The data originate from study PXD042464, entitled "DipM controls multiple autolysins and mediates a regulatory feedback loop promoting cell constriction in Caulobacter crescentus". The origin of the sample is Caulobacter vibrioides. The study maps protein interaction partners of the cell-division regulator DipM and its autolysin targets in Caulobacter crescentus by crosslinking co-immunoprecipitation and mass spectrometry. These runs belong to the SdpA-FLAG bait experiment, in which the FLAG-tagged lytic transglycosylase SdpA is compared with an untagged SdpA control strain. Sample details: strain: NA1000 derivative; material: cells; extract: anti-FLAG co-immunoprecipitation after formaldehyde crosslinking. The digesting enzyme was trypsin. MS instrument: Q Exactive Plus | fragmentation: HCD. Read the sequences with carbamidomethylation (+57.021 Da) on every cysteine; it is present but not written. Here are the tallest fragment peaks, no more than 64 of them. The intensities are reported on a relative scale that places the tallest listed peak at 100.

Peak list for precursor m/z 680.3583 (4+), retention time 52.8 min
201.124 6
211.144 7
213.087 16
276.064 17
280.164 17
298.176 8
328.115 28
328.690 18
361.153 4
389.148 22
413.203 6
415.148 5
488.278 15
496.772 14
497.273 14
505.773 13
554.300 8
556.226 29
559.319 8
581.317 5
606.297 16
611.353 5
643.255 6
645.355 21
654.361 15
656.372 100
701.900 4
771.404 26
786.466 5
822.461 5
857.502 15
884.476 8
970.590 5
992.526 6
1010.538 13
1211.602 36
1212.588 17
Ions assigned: y4 = 488.278; y5 +A = 559.319; y5^2 = 280.164; y6 +P = 656.372; y6^2 = 328.690; y7 +D = 771.404; y8 +L = 884.476; y11 +PDD = 1211.602; y11^2 = 606.297; b5 = 581.317; b8 +VAA = 822.461; b10 +TS = 1010.538; b10^2 = 505.773; b11^2 +P = 554.300; b13^2 +LS = 654.361; b10-18 = 992.526; b10-18^2 = 496.772; b10-17^2 = 497.273; b13-18^2 = 645.355; b14-18^2 = 701.900; internal LS = 201.124; internal PL = 211.144; internal PD = 213.087; internal SPL = 298.176; internal PDD = 328.115; internal LSPD = 413.203; internal SPDD = 415.148; internal PDDLD = 556.226
First choice: KIAMHVAATSPLSLSPDDLDPAAIER (prob. 0.90)
Mods: none
Theoretical neutral mass: 2717.4058 Da
Bonds covered: 11 of 25
Species: Caulobacter vibrioides
Neutral mass: 2717.404 Da
Stretches of unproven order: K1-H5, V6-A8, T9-S10, L12-S13, L14-S15, P16-D18, A23-R26